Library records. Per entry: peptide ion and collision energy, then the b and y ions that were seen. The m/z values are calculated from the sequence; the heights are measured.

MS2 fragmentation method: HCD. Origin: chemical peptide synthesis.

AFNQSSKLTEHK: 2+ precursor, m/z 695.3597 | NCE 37
{147.113, 38} = y1
{219.113, 67} = b2
{284.172, 100} = y2
{333.156, 36} = b3
{413.214, 16} = y3
{461.214, 9} = b4
{465.256, 10} = y8²⁺
{514.262, 57} = y4
{529.285, 9} = y9²⁺
{548.246, 6} = b5
{586.307, 21} = y10²⁺
{627.346, 57} = y5
{635.278, 3} = b6
{659.841, 8} = y11²⁺
{763.373, 3} = b7
{842.473, 36} = y7
{876.457, 15} = b8
{929.505, 76} = y8
{977.505, 6} = b9
{1057.564, 9} = y9
{1106.548, 12} = b10
{1171.607, 28} = y10

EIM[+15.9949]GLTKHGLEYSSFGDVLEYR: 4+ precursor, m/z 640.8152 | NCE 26
{175.119, 4} = y1
{243.134, 5} = b2
{290.658, 10} = y4²⁺
{338.182, 25} = y2
{340.192, 7} = y5²⁺
{390.169, 2} = b3
{447.191, 1} = b4
{467.225, 55} = y3
{499.751, 2} = y8²⁺
{543.267, 2} = y9²⁺
{560.275, 2} = b5
{580.309, 100} = y4
{613.316, 2} = b11²⁺
{627.961, 4} = b17³⁺
{660.984, 1} = b18³⁺
{661.323, 4} = b6
{679.377, 17} = y5
{694.848, 4} = b12²⁺
{738.364, 5} = b13²⁺
{773.376, 25} = y20³⁺
{781.880, 22} = b14²⁺
{794.404, 13} = y6
{851.426, 24} = y7
{855.414, 6} = b15²⁺
{883.925, 5} = b16²⁺
{941.438, 86} = b17²⁺
{990.972, 15} = b18²⁺
{998.494, 3} = y8

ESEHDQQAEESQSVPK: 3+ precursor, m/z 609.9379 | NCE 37
{147.113, 16} = y1
{217.082, 1} = b2
{244.166, 100} = y2
{343.234, 7} = y3
{346.124, 6} = b3
{427.667, 6} = b7²⁺
{430.266, 10} = y4
{463.186, 1} = b8²⁺
{483.183, 5} = b4
{558.325, 4} = y5
{598.210, 17} = b5
{645.357, 22} = y6
{726.269, 20} = b6
{743.290, 9} = b13²⁺
{774.399, 21} = y7
{854.328, 18} = b7
{903.442, 15} = y8
{925.365, 10} = b8
{974.479, 8} = y9
{1054.407, 4} = b9
{1183.450, 3} = b10

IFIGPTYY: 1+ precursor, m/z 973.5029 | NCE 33
{182.081, 5} = y1
{261.160, 73} = b2
{345.145, 100} = y2
{374.244, 5} = b3
{431.265, 10} = b4
{446.192, 10} = y3
{543.245, 100} = y4
{600.266, 56} = y5
{629.366, 4} = b6
{713.350, 20} = y6
{792.429, 4} = b7
{860.419, 3} = y7

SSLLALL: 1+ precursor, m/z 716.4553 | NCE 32
{132.102, 4} = y1
{175.071, 7} = b2
{245.186, 25} = y2
{288.155, 100} = b3
{401.239, 66} = b4
{429.307, 4} = y4
{472.277, 84} = b5
{585.361, 16} = b6

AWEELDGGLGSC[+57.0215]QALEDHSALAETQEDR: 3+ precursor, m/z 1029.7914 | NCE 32
{175.119, 28} = y1
{258.124, 100} = b2
{290.146, 11} = y2
{387.166, 30} = b3
{419.188, 7} = y3
{516.209, 30} = b4
{547.247, 7} = y4
{629.293, 9} = b5
{648.295, 25} = y5
{744.320, 3} = b6
{750.832, 4} = y13²⁺
{777.337, 24} = y6
{801.341, 3} = b7
{807.374, 10} = y14²⁺
{842.892, 9} = y15²⁺
{848.374, 41} = y7
{858.363, 8} = b8
{906.922, 8} = y16²⁺
{961.458, 22} = y8
{971.447, 6} = b9
{986.937, 18} = y17²⁺
{1030.453, 35} = y18²⁺
{1032.496, 29} = y9
{1058.964, 85} = y19²⁺
{1115.500, 20} = b11
{1119.528, 38} = y10
{1144.016, 20} = y21²⁺
{1172.527, 63} = y22²⁺
{1230.041, 55} = y23²⁺
{1256.587, 32} = y11
{1286.583, 22} = y24²⁺
{1351.104, 17} = y25²⁺
{1371.614, 21} = y12
{1415.625, 16} = y26²⁺
{1500.656, 18} = y13
{1613.740, 13} = y14
{1684.777, 10} = y15
{1812.836, 3} = y16

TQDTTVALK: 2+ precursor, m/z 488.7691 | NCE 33
{147.113, 39} = y1
{230.114, 39} = b2
{260.197, 26} = y2
{316.703, 2} = y6²⁺
{331.234, 43} = y3
{345.140, 8} = b3
{430.302, 17} = y4
{438.245, 2} = y8²⁺
{531.350, 20} = y5
{632.398, 29} = y6
{747.425, 100} = y7
{830.425, 2} = b8
{875.483, 7} = y8

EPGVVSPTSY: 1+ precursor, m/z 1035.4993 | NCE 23
{370.161, 2} = y3
{383.193, 4} = b4
{467.214, 100} = y4
{482.261, 21} = b5
{554.246, 98} = y5
{569.293, 43} = b6
{653.314, 20} = y6
{666.346, 2} = b7
{752.383, 3} = y7
{767.393, 7} = b8
{809.404, 15} = y8
{854.425, 18} = b9
{906.457, 4} = y9

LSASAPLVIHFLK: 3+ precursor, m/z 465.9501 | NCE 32
{147.113, 13} = y1
{201.123, 27} = b2
{260.197, 9} = y2
{329.208, 3} = y5²⁺
{378.742, 3} = y6²⁺
{407.265, 18} = y3
{430.230, 3} = b5
{435.284, 4} = y7²⁺
{483.810, 100} = y8²⁺
{519.329, 11} = y9²⁺
{544.324, 40} = y4
{562.845, 4} = y10²⁺
{598.364, 3} = y11²⁺
{657.408, 39} = y5
{756.477, 56} = y6
{869.561, 29} = y7
{966.614, 85} = y8
{1037.651, 5} = y9
{1124.683, 11} = y10

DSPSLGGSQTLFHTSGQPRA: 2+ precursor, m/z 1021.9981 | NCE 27
{343.209, 25} = y3
{387.151, 10} = b4
{528.289, 10} = y5
{615.321, 15} = y6
{715.363, 5} = y13²⁺
{716.369, 20} = y7
{743.873, 10} = y14²⁺
{772.384, 20} = y15²⁺
{828.926, 15} = y16²⁺
{853.427, 40} = y8
{920.969, 100} = y18²⁺
{930.416, 5} = b10
{964.485, 75} = y19²⁺
{977.474, 25} = b19²⁺
{1000.496, 35} = y9
{1113.580, 5} = y10
{1190.569, 10} = b12
{1214.628, 15} = y11
{1543.761, 5} = y15

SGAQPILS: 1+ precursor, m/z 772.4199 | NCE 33
{145.061, 19} = b2
{216.098, 54} = b3
{219.134, 28} = y2
{332.218, 6} = y3
{344.156, 53} = b4
{429.271, 100} = y4
{441.209, 32} = b5
{554.293, 29} = b6
{557.329, 3} = y5
{667.377, 15} = b7

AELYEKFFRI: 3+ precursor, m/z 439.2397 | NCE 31
{132.102, 8} = y1
{201.087, 56} = b2
{288.203, 10} = y2
{314.171, 2} = b3
{355.721, 18} = y5²⁺
{420.242, 15} = y6²⁺
{435.271, 32} = y3
{501.774, 100} = y7²⁺
{558.316, 86} = y8²⁺
{582.340, 84} = y4
{622.837, 32} = y9²⁺
{710.435, 62} = y5
{839.477, 74} = y6
{1002.541, 28} = y7

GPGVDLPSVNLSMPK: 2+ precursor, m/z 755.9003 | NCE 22
{244.166, 17} = y2
{311.171, 22} = b4
{426.198, 17} = b5
{539.282, 43} = b6
{689.365, 4} = y6
{972.518, 100} = y9
{1085.602, 17} = y10
{1200.629, 35} = y11
{1267.635, 9} = b13

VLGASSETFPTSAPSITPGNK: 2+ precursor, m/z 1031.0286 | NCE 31
{147.113, 3} = y1
{213.160, 11} = b2
{261.156, 6} = y2
{270.181, 22} = b3
{318.177, 7} = y3
{341.218, 10} = b4
{415.230, 100} = y4
{428.250, 3} = b5
{516.278, 44} = y5
{585.312, 3} = y12²⁺
{629.362, 5} = y6
{644.325, 3} = b7
{716.394, 3} = y7
{745.373, 6} = b8
{813.446, 61} = y8
{884.484, 16} = y9
{892.441, 7} = b9
{971.516, 11} = y10
{1072.563, 6} = y11
{1169.616, 96} = y12
{1316.684, 15} = y13
{1417.732, 12} = y14
{1546.775, 3} = y15
{1633.807, 4} = y16
{1720.839, 3} = y17